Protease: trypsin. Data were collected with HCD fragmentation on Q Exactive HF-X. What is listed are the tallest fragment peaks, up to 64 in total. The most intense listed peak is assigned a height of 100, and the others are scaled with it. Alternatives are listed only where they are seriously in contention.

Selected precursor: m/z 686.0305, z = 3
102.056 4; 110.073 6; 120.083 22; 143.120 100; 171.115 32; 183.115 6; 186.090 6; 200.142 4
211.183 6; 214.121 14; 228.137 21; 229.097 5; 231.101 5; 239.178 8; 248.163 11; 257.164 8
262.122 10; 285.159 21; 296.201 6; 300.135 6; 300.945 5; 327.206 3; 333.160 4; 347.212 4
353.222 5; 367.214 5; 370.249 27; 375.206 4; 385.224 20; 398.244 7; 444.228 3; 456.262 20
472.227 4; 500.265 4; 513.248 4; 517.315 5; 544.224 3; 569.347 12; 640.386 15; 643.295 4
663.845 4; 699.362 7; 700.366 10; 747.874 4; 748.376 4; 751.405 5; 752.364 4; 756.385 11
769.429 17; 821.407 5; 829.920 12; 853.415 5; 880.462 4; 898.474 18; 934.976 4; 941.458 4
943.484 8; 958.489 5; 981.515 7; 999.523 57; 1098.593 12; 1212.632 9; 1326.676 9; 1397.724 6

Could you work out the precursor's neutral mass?
The m/z less the proton mass (1.00728), all multiplied by 3, is 2055.070 Da.

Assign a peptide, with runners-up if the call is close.
GLGGLFNANNVTEEALAHTK, 99%

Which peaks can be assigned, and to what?
E immonium = 102.056, H immonium = 110.073, F immonium = 120.083, a2 = 143.120, b2 = 171.115, int(NA) = 186.090, a3 = 200.142, int(NV) = 214.121, b3 = 228.137, int(NN) = 229.097, int(TE) = 231.101, y2 = 248.163, a4 = 257.164, int(FN) = 262.122, b4 = 285.159, int(NAN) = 300.135, int(FNA) = 333.160, y3-H2O = 367.214, a5 = 370.249, int(LFN) = 375.206, y3 = 385.224, b5 = 398.244, y4 = 456.262, y9 2+ = 500.265, y5 = 569.347, y6 = 640.386, y12 2+ = 663.845, y13 2+ = 699.362, y14-NH3 2+ = 747.874, y14-NH3 2+ 13C = 748.376, y14 2+ = 756.385, y7 = 769.429, y15-NH3 2+ = 821.407, y15 2+ = 829.920, y8-H2O = 880.462, y8 = 898.474, y18-NH3 2+ = 934.976, b10-NH3 = 941.458, y18 2+ = 943.484, b10 = 958.489, y9-H2O = 981.515, y9 = 999.523, y10 = 1098.593, y11 = 1212.632, y12 = 1326.676, y13 = 1397.724

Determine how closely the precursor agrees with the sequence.
Theoretical m/z = 686.0201, thus error = +15.1 ppm.

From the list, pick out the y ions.
y2, y3, y4, y5, y6, y7, y8, y9, y10, y11, y12, y13, y14, y15 and y18.